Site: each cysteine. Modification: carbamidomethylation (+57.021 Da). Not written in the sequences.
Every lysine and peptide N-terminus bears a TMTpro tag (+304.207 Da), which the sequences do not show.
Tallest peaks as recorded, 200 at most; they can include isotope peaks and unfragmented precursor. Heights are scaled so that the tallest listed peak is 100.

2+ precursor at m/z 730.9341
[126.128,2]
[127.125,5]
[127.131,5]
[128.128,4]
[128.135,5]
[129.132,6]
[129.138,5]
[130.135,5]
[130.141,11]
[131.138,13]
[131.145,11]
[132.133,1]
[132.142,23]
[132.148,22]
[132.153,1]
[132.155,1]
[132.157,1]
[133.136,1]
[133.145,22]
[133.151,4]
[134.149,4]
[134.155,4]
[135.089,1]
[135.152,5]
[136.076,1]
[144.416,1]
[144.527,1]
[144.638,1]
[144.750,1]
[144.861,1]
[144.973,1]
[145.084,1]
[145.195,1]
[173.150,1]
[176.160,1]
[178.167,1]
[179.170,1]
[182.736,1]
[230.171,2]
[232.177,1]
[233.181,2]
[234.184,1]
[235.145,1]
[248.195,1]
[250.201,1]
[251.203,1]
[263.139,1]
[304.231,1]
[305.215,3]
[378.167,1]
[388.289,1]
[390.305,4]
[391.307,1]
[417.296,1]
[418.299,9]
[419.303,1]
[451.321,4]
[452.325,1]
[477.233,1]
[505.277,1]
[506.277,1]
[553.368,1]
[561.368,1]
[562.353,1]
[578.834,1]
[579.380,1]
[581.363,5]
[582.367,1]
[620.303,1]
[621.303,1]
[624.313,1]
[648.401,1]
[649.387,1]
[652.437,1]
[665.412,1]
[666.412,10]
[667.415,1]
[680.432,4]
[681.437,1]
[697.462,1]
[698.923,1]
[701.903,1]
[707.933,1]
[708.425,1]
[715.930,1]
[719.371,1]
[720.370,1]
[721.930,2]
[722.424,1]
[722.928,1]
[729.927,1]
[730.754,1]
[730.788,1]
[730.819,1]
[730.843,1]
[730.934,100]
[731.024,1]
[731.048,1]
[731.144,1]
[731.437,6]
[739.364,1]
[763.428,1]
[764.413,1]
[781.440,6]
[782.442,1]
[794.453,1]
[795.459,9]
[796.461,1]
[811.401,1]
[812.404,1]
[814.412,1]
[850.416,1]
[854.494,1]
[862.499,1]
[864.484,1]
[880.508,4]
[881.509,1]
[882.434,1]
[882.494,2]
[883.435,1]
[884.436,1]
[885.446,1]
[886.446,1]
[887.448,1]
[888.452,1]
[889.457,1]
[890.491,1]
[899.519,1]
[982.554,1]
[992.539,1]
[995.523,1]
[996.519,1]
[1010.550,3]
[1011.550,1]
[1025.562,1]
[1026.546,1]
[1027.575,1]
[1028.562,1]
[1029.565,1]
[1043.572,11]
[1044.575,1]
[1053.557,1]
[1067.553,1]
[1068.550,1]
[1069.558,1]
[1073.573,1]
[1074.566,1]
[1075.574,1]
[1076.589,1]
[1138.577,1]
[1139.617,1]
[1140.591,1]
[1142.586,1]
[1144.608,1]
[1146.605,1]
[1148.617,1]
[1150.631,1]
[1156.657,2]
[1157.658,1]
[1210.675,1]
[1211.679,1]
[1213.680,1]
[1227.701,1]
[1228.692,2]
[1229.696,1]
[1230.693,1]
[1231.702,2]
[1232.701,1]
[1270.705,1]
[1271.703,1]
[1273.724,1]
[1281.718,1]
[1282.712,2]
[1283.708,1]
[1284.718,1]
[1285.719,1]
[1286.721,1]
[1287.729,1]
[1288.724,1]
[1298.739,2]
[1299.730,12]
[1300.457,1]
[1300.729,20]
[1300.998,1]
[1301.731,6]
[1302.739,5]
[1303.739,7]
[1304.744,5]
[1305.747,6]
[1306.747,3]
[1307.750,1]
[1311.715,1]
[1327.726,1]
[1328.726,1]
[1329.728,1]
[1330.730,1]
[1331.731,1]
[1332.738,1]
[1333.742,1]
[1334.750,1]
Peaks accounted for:
451.32	y1+
579.38	y2+
666.41	y3+
781.44	y4+
880.51	y5+
1043.57	y6+
418.30	b1+
581.36	b2+
680.43	b3+
795.46	b4+
882.49	b5+
1010.55	b6+
561.37	y2-H2O+
562.35	y2-NH3+
648.40	y3-H2O+
649.39	y3-NH3+
763.43	y4-H2O+
764.41	y4-NH3+
862.50	y5-H2O+
1025.56	y6-H2O+
1026.55	y6-NH3+
864.48	b5-H2O+
992.54	b6-H2O+
390.31	a1+
553.37	a2+
652.44	a3+
854.49	a5+
982.55	a6+
721.93	precursor-H2O++
730.93	precursor++
235.15	internal-YV-CO
263.14	internal-YV
378.17	internal-YVD
136.08	imm. Y
305.22	cleaved tag
126.13	reporter ion
127.13	reporter ion
127.13	reporter ion
128.13	reporter ion
128.14	reporter ion
129.13	reporter ion
129.14	reporter ion
130.14	reporter ion
130.14	reporter ion
131.14	reporter ion
131.15	reporter ion
132.14	reporter ion
132.15	reporter ion
132.15	reporter ion
132.16	reporter ion
133.14	reporter ion
133.15	reporter ion
133.15	reporter ion
134.15	reporter ion
134.16	reporter ion
135.15	reporter ion
391.31	a1+ isotope
419.30	b1+ isotope
452.33	y1+ isotope
582.37	b2+ isotope
667.42	y3+ isotope
681.44	b3+ isotope
782.44	y4+ isotope
796.46	b4+ isotope
881.51	y5+ isotope
1011.55	b6+ isotope
1044.58	y6+ isotope
Potential peptides:
1. IYVDSQK, probability 99%
Modified residues: only the fixed ones
Elemental formula: C54[13C]14H111N11[15N]4O19
Mass error: +0.3 ppm
Explained intensity: 75%
Protein match: Asparagine--tRNA ligase, cytoplasmic (Nars1, Q8BP47)
Protein positions: 55-61
Species: Mus musculus

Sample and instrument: The biological material was derived from Mus musculus. Cleaved with trypsin. Fragmented by HCD.